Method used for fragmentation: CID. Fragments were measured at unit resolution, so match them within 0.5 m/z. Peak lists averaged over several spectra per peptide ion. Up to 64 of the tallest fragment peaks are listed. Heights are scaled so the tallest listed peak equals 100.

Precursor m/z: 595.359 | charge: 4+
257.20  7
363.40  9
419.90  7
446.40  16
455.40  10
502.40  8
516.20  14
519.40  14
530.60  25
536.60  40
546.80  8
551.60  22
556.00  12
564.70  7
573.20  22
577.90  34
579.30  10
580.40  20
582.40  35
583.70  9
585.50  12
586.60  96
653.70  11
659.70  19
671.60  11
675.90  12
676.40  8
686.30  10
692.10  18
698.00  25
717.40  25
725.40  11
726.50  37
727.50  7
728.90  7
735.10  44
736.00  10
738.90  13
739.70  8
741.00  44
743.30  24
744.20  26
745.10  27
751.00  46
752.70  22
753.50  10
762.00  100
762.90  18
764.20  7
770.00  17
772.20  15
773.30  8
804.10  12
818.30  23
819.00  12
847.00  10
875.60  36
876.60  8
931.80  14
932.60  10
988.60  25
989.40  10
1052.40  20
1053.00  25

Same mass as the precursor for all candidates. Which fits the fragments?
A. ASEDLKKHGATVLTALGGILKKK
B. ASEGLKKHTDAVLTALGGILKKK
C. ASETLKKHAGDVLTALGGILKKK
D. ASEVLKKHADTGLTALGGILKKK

The answer is A, ASEDLKKHGATVLTALGGILKKK. b and y ions matched in the spectrum: 27 for A, 22 for B, 20 for C and 19 for D.

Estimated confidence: 0.99
Annotation:
762.00 b15++
741.00 y21+++
536.60 y16+++
726.50 b14++
875.60 b18++
1053.00 b21++
988.60 b20++ or y19++
698.00 y20+++ or y14-H2O++
659.70 y19+++ or b20+++
770.00 y22+++
519.40 b10++
516.20 b5+ or y4+
804.10 y16++
675.90 b13++
671.60 y13++
579.30 y17+++
847.00 b17++
455.40 b8++
686.30 y6+
257.20 y2-H2O+